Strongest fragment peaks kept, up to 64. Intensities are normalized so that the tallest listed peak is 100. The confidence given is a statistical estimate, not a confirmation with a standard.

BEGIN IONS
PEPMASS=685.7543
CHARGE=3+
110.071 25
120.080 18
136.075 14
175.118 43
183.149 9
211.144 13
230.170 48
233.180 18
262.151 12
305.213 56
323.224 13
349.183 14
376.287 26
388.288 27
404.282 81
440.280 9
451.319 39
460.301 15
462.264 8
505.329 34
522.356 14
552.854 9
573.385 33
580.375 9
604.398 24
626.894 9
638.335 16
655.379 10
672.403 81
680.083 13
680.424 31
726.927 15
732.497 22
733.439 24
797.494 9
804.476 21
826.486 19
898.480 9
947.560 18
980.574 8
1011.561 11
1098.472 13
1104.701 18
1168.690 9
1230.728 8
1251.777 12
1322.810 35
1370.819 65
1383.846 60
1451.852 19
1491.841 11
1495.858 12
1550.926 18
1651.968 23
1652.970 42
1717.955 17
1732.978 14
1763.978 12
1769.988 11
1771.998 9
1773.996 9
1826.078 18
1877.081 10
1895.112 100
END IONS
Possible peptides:
1) (+304.21)-VTVEAFK(+304.21)PLLSSR [99%]
Formula: C82[13C]14H161N19[15N]4O25 | Theoretical neutral mass: 2054.2385 Da | Matched intensity: 52% | Bond coverage: 11 of 12 | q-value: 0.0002 | Observed mass: 2054.241 Da | Order not fixed by the main ion series: P8-L9
Explained peaks: immonium F 120.080 | y1 175.118 | internal PL-CO 183.149 | internal PL 211.144 | y2 262.151 | cleaved tag 305.213 | y3 349.183 | a1 376.287 | b1 404.282 | y4 462.264 | b2 505.329 | y7^2+ 552.854 | internal FK(+304.21) 580.375 | b3 604.398 | y6-NH3 655.379 | y6 672.403 | precursor-NH3^3+ 680.083 | b4 733.439 | b9^2+ 797.494 | b5 804.476 | y12^2+ 826.486 | y7 1104.701 | y8 1251.777 | y9 1322.810 | b7 1383.846 | y10 1451.852 | y11 1550.926 | y12 1651.968 | y12 M+1 1652.970

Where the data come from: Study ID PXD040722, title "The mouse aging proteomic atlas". Taxon: Mus musculus. Sample details: strain: C57BL/6J; genotype: wild type; mixed in run: ages 6, 15, 24 and 30 months. Proteins were cut into peptides with trypsin. Tandem mass spectra were obtained on Orbitrap Fusion Lumos.